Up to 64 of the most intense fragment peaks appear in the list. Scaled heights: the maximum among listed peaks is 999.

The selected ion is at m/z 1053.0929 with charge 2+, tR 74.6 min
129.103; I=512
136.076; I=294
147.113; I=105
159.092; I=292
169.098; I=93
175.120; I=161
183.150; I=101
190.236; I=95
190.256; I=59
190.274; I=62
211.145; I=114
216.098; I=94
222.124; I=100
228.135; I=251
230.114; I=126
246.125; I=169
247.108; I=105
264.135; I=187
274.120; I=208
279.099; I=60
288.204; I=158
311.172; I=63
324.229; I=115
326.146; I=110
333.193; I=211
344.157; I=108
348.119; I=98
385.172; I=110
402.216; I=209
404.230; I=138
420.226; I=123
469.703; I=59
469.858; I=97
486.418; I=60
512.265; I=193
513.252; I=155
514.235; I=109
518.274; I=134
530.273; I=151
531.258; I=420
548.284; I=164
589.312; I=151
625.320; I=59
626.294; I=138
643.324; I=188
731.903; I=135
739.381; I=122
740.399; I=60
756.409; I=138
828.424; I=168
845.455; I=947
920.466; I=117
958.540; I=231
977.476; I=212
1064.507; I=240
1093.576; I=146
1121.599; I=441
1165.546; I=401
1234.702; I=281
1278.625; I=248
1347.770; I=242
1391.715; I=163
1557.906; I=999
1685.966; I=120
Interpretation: QYKQPILIYIPPYAELR
P(correct): 99%
PTMs: none; Formula: C102H157N23O25; Intensity explained: 46%; Bond coverage: 8 of 16; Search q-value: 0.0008; Protein match: Acetyl-CoA carboxylase 2 (ACACB, O00763)
Peak assignments: Y immonium (136.076); y(1)+ (175.120); internal PI-CO (183.150); internal PI (211.145); a(2)+ (264.135); b(2)-H2O+ (274.120); y(2)+ (288.204); internal PIL (324.229); b(3)-H2O+ (402.216); b(3)+ (420.226); b(4)-H2O+ (530.273); b(4)-NH3+ (531.258); b(4)+ (548.284); y(7)-NH3+ (828.424); y(7)+ (845.455); y(8)+ (958.540); y(9)+ (1121.599); y(11)+ (1347.770); y(13)+ (1557.906); y(14)+ (1685.966)

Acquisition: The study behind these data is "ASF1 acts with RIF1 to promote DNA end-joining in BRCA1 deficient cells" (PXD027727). The sample is from Homo sapiens. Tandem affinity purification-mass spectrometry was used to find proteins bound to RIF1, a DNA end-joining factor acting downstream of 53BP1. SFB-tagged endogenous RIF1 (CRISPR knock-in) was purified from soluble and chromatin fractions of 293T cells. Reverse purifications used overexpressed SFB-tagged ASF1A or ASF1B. Conditions of this sample: strain: HEK293T; material: cells; genotype: SFB tag knock-in at endogenous RIF1 N-terminus; treatment: bait: SFB-RIF1; extract: soluble fraction, tandem affinity purification. Proteolysis was carried out with trypsin. Measured on Q Exactive HF (HCD).